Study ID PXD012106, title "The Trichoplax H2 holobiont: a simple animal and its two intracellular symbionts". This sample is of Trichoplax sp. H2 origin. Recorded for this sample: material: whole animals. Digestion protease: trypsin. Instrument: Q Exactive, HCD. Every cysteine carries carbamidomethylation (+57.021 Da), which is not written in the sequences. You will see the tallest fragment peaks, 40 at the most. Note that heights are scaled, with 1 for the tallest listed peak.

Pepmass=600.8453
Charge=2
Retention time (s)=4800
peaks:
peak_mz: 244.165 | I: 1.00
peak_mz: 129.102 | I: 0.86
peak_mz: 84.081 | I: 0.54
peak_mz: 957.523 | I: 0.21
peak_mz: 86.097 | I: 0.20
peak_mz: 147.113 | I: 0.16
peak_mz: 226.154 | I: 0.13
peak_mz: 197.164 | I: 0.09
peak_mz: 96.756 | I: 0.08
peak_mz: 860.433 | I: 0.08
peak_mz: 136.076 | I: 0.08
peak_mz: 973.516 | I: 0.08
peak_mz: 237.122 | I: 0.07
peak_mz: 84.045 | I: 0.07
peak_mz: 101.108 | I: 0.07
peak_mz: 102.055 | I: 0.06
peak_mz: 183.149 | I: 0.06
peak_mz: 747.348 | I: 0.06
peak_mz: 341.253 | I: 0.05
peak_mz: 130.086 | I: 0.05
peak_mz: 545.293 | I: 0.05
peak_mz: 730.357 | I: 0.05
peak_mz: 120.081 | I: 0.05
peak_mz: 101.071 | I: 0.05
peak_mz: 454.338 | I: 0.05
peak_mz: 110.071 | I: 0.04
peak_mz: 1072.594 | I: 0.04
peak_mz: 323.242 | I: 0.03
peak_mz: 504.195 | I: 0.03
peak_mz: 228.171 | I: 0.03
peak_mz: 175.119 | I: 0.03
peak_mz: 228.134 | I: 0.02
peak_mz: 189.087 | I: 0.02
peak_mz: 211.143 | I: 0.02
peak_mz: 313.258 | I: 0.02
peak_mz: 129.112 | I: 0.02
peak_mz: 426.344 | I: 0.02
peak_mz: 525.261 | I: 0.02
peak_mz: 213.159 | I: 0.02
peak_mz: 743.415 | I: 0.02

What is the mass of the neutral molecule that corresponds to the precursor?
Applying (m/z − 1.00728) × 2 yields 1199.676 Da.

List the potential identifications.
KVLISDSVDPK (very strong, 99%)

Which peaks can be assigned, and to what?
147.11 → y(1)
244.17 → y(2)
545.29 → y(5)
747.35 → y(7)
860.43 → y(8)
973.52 → y(9)
1072.59 → y(10)
228.17 → b(2)
341.25 → b(3)
454.34 → b(4)
957.52 → b(9)
129.10 → y(1)-H2O
130.09 → y(1)-NH3
226.15 → y(2)-H2O
211.14 → b(2)-NH3
323.24 → b(3)-H2O
101.11 → a(1)
313.26 → a(3)
426.34 → a(4)
213.16 → internal VL
84.08 → K-NH3 immonium
86.10 → L/I immonium

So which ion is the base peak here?
m/z 244.165 = y(2); the last 2 residues (PK), charge 1+.

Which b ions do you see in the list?
b2, b3, b4 and b9.

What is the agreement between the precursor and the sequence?
Error -0.1 ppm vs. calculated m/z 600.8454.